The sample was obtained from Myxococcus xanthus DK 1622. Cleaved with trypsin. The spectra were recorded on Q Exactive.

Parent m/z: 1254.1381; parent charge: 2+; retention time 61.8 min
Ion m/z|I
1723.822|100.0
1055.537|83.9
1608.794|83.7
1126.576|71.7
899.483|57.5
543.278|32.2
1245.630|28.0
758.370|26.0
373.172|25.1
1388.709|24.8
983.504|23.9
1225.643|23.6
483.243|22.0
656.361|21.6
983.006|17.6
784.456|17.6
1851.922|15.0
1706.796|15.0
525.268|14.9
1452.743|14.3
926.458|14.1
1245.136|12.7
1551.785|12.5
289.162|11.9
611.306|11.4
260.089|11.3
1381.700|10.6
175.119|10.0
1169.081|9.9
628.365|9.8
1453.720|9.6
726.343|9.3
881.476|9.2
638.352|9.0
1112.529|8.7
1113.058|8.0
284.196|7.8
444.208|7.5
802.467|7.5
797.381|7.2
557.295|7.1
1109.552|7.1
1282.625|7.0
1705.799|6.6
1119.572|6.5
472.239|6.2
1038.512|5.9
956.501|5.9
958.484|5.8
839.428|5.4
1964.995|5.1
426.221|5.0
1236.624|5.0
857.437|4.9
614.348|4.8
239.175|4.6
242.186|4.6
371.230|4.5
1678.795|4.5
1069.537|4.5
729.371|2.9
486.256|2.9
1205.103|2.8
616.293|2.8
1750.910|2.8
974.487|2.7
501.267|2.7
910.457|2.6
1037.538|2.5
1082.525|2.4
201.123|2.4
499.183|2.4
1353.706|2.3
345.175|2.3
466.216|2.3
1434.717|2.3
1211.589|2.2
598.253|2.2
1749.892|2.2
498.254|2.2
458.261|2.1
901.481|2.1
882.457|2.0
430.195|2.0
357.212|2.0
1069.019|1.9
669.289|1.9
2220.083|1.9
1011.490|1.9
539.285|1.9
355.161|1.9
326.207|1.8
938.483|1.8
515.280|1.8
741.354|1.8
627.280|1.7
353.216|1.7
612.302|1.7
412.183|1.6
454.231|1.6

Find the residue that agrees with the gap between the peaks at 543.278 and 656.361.
The spacing of 113.083 matches leucine or isoleucine (L/I), whose residue mass is 113.084.

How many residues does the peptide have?
Peptide length = 23 residues.

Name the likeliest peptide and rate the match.
VALSGDLKDGYYVAPTVFQGHNR
Match probability: 99%

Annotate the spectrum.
{"y1": 175.119, "internal LS": 201.123, "internal LK": 242.186, "internal SGD": 260.089, "b3": 284.196, "y2": 289.162, "b4-H2O": 353.216, "internal DLK": 357.212, "b4": 371.230, "internal LSGD": 373.172, "y3": 426.221, "y4-NH3": 466.216, "internal DLKD": 472.239, "y4": 483.243, "internal DGYY": 499.183, "a6": 515.280, "b6-H2O": 525.268, "b6": 543.278, "y5": 611.306, "a7": 628.365, "b7-H2O": 638.352, "b7": 656.361, "y6": 758.370, "b8": 784.456, "y7": 857.437, "b9-H2O": 881.476, "b9-NH3": 882.457, "b9": 899.483, "y16^2+": 926.458, "b10-H2O": 938.483, "b10": 956.501, "y8": 958.484, "y17-NH3^2+": 974.487, "y17^2+": 983.006, "y17^2+ iso1": 983.504, "y9-H2O": 1037.538, "y9-NH3": 1038.512, "y9": 1055.537, "y19^2+": 1069.019, "y10-NH3": 1109.552, "b11": 1119.572, "y10": 1126.576, "y21^2+": 1169.081, "y11": 1225.643, "p-H2O^2+": 1245.136, "p-NH3^2+": 1245.630, "b12": 1282.625, "a13": 1353.706, "b13": 1381.700, "y12": 1388.709, "b14-H2O": 1434.717, "b14": 1452.743, "y13": 1551.785, "y14": 1608.794, "y15-H2O": 1705.799, "y15-NH3": 1706.796, "y15": 1723.822, "b17": 1749.892, "y16": 1851.922, "y17": 1964.995}